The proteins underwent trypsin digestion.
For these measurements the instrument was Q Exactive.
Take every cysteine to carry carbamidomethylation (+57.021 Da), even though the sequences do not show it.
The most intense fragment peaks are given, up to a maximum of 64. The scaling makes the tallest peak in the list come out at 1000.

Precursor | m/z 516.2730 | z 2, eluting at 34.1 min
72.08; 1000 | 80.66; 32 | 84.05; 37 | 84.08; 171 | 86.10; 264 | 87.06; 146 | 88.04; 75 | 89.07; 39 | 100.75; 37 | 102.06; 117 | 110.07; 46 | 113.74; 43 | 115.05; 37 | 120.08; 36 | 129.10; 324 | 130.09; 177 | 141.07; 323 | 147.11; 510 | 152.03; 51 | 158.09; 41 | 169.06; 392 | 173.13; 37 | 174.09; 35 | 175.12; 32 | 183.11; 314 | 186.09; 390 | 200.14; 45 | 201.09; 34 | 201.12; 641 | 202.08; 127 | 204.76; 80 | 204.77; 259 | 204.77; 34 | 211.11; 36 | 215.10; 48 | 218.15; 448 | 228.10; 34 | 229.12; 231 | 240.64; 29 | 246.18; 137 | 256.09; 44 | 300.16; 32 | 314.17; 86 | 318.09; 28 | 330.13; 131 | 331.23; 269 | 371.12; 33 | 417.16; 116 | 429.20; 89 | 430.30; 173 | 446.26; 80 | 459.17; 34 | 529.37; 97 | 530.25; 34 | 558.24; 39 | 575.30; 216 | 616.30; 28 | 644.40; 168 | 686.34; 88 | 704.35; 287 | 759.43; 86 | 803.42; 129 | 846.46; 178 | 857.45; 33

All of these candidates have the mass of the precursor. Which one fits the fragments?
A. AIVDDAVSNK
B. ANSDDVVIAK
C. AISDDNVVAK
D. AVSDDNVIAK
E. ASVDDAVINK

Answer: B
b and y ions matched in the spectrum: 1 for A, 9 for B, 2 for C, 4 for D and 1 for E.

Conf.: 0.99
Annotated peaks:
mz,ion
72.08,V immonium
201.12,y2-NH3
147.11,y1
218.15,y2
169.06,b2-NH3
186.09,b2
129.10,y1-H2O
331.23,y3
86.10,L/I immonium
846.46,y8
130.09,y1-NH3
430.30,y4
84.08,K-NH3 immonium
644.40,y6
87.06,N immonium
330.13,internal DDV
202.08,internal NS
417.16,internal SDDV
529.37,y5
429.20,internal DDVV
759.43,y7
314.17,internal DVV
88.04,D immonium
215.10,internal DV
200.14,y2-H2O
256.09,b3-NH3
158.09,a2
174.09,internal NS-CO
371.12,b4-NH3
318.09,internal SDD